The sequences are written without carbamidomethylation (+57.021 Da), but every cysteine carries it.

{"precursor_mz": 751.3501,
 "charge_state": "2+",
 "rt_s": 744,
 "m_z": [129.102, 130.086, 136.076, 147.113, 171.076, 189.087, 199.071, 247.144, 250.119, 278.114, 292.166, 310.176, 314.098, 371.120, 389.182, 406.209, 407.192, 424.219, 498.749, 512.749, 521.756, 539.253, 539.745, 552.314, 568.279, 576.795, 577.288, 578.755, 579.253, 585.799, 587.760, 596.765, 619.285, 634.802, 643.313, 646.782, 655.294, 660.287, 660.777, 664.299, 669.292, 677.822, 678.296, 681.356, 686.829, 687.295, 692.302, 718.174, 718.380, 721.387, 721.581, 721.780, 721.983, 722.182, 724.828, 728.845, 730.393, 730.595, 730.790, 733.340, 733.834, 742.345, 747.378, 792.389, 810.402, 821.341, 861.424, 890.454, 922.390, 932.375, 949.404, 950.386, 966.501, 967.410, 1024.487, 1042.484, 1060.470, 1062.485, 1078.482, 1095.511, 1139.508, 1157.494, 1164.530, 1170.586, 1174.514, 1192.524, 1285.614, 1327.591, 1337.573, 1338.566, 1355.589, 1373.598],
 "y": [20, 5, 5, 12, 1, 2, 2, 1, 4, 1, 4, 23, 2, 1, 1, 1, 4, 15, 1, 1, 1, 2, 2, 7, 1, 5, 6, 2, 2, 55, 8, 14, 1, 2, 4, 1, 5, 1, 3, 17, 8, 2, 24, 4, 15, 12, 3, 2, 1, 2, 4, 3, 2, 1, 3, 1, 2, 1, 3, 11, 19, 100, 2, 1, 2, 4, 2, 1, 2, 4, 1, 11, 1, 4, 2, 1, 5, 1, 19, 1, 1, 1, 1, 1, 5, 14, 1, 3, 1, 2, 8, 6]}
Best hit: ESDGFREEKNYK (prob. 99%)
Modified residues: none | Elemental formula: C64H96N18O24 | Calculated mass: 1500.6845 Da | Share of listed intensity explained: 77% | Bonds covered: 10 of 11 | Protein match: Bcl-2-associated transcription factor 1 (BCLAF1, Q9NYF8) | Location: 449-460 | Protein's organism: Homo sapiens | Precursor neutral mass: 1500.686 Da | Residues whose order the peaks leave open: G4-F5
Annotated peaks: y1-H2O (129.102) | y1-NH3 (130.086) | immonium Y (136.076) | y1 (147.113) | a2 (189.087) | b2-H2O (199.071) | internal NY-CO (250.119) | internal NY (278.114) | y2-H2O (292.166) | y2 (310.176) | b3-H2O (314.098) | b4-H2O (371.120) | y3-H2O (406.209) | y3-NH3 (407.192) | y3 (424.219) | b9++ (539.745) | y4 (552.314) | y9-H2O++ (576.795) | y9-NH3++ (577.288) | y9++ (585.799) | b10-H2O++ (587.760) | b10++ (596.765) | y10-NH3++ (634.802) | y10++ (643.313) | b11-H2O++ (669.292) | y11-H2O++ (677.822) | b11++ (678.296) | y5 (681.356) | y11++ (686.829) | b6 (692.302) | prec-H2O++ (742.345) | y6-H2O (792.389) | y6 (810.402) | b7 (821.341) | a8 (922.390) | b8-H2O (932.375) | b8 (950.386) | y7 (966.501) | b9-H2O (1060.470) | b9 (1078.482) | a10 (1164.530) | y9 (1170.586) | b10-H2O (1174.514) | b10 (1192.524) | y10 (1285.614) | a11 (1327.591) | b11-H2O (1337.573) | b11-NH3 (1338.566) | b11 (1355.589)

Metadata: This one is from Homo sapiens. Experimental condition: strain: HEK293T; material: cells; treatment: control immunoprecipitation. Protein digestion was performed with trypsin. For these spectra the fragmentation method was HCD.